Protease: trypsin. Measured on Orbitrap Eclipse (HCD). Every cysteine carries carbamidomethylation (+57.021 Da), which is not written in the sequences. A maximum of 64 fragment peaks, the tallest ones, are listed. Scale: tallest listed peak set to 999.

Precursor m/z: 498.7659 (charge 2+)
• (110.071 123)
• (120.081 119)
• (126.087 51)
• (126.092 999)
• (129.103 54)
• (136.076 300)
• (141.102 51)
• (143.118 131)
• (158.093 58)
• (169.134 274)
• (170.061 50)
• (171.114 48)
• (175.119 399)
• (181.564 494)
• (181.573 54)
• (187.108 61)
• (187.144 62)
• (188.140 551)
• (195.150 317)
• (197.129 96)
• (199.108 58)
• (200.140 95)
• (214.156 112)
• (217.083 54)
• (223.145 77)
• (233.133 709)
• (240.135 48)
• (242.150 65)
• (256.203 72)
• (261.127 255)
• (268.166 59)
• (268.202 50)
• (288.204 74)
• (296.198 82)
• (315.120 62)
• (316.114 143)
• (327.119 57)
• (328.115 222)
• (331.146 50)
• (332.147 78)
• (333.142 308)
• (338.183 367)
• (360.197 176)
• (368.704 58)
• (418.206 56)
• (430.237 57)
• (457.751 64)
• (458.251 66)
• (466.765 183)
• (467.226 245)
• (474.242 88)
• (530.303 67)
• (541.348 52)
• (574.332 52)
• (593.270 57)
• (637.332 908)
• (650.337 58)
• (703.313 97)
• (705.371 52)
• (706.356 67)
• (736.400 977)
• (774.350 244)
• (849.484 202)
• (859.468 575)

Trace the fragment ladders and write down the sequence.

Precursor neutral mass is 995.517 Da (m/z 498.7659, charge state 2+).

y series, reading in from the C-terminus, initial value water plus a proton (19.018):
y1 175.119: +156.101 = R
y2 338.183: +163.064 = Y
y3 467.226: +129.043 = E
y 637.332: +170.106 = a mass that would fit A + V, or G + L/I
y 736.400: +99.068 = V
y 849.484: +113.084 = L/I
Remaining mass between the last y ion and MH+: 147.04 = M(+15.99)

b series, read from the N-terminus, beginning at a proton (1.007):
b2 261.127: +260.120 = a mass that would fit L/I + M(+15.99), or P + Y
b3 360.197: +99.070 = V
b 530.303: +170.106 = a mass that would fit A + V, or G + L/I
Subtract the last b ion from the whole peptide (MH+, less water): 448.21 = a gap (residues unknown)

So far the sequence reads M(+15.99)LV<170.106>EYR, with masses in place of the unread parts. L stands for leucine or isoleucine, which have the same mass.

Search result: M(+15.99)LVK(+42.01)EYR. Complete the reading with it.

The gap of 170.106 is K(+42.01), calculated 170.106.
Its calculated mass is 995.511 Da, and the precursor gives 995.517.

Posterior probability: 99%
Assignments: {"126.092": "immonium K(ac)-NH3", "736.400": "y5+", "637.332": "y4+", "233.133": "a2+", "175.119": "y1+", "338.183": "y2+", "136.076": "immonium Y", "261.127": "b2+", "467.226": "y3+", "849.484": "y6+", "466.765": "precursor-CH4SO++", "360.197": "b3+", "143.118": "immonium K(ac)", "197.129": "b2-CH4SO+", "296.198": "b3-CH4SO+", "530.303": "b4+", "368.704": "y5++", "158.093": "y1-NH3+"}